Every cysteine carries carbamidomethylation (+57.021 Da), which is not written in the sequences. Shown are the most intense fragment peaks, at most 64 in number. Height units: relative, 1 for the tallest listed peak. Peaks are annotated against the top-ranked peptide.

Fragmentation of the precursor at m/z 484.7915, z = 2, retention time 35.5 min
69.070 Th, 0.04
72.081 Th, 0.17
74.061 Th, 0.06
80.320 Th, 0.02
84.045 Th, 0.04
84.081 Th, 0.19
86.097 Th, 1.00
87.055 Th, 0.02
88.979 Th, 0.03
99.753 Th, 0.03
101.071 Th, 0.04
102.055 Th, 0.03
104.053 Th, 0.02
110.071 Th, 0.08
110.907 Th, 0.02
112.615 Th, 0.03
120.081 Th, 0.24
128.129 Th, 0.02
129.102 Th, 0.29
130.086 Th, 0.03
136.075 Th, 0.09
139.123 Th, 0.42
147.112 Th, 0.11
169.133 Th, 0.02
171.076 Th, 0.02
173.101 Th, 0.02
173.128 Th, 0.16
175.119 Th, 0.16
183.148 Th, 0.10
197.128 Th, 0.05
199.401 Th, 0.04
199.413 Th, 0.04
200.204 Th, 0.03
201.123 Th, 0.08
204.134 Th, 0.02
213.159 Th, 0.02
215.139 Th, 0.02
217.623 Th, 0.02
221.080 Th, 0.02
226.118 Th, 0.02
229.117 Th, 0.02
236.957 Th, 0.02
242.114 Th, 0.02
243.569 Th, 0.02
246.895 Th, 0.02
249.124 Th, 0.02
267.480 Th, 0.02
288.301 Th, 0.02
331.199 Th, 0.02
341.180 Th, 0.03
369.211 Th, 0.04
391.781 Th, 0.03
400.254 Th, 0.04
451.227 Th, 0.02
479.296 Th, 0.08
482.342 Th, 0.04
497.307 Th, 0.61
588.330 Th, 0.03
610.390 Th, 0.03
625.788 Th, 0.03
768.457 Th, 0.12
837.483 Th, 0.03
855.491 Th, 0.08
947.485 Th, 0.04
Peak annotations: 72.08 imm. V, 74.06 imm. T, 84.08 imm. K-NH3, 86.10 imm. L/I, 129.10 y1-H2O+, 130.09 y1-NH3+, 147.11 y1+, 169.13 int PV-CO, 173.13 a2+, 197.13 int PV, 201.12 b2+, 204.13 y2+, 215.14 int TL, 341.18 b4-H2O+, 369.21 int GTLP, 400.25 y4+, 497.31 y5+, 610.39 y6+, 768.46 y8+, 837.48 y9-H2O+, 855.49 y9+
Proposed sequence: ISGTLPPVGK (0.99)
Elemental formula: C44H77N11O13 | Monoisotopic mass: 967.5702 Da | Precursor mass error: -1.8 ppm | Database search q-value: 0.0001 | Organism: Schistosoma mansoni | Measured neutral mass: 967.568 Da

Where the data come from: The sample analysed here came from Schistosoma mansoni. Sample conditions: material: esophageal fragment of adult worm; time: adult, 45 days after mouse infection. Proteolysis was carried out with trypsin. Mass spectrometer used: Q Exactive HF.